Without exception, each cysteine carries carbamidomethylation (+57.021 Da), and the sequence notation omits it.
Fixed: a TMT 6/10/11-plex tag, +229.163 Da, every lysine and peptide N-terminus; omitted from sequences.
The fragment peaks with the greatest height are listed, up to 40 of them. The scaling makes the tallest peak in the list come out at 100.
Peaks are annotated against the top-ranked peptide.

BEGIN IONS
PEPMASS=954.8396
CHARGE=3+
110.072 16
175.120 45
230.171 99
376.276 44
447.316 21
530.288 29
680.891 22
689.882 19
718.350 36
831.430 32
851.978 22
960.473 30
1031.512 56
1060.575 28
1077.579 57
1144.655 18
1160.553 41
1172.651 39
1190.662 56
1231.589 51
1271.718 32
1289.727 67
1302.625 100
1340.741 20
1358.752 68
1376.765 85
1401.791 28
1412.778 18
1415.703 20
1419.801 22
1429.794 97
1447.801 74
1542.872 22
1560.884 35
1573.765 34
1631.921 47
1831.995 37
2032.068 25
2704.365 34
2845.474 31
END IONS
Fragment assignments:
y1+ +K: 376.276
y11+: 1447.801
y12+ +I: 1560.884
y13+ +A: 1631.921
b9+: 1231.589
b10+ +A: 1302.625
b11+ +I: 1415.703
H immonium: 110.072
cleaved tag: 230.171
Rank 1: DAEERGQSEAIGHNLYVM(ox)AGLK
Confidence in the match: very weak
Next best: MATKLTQYIMSERFQEDVGR with an M+1 precursor [very weak]
Another sequence also explains some of the peaks.
Neutral mass: 2861.497 Da

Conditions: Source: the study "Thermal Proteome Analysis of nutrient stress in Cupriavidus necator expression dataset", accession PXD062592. Species: Cupriavidus necator H16. Sample details: strain: H16; material: cells. Enzyme used for proteolysis: trypsin. The measurements were made on Q Exactive. The software merged each recognised isotope cluster into one peak at charge 1.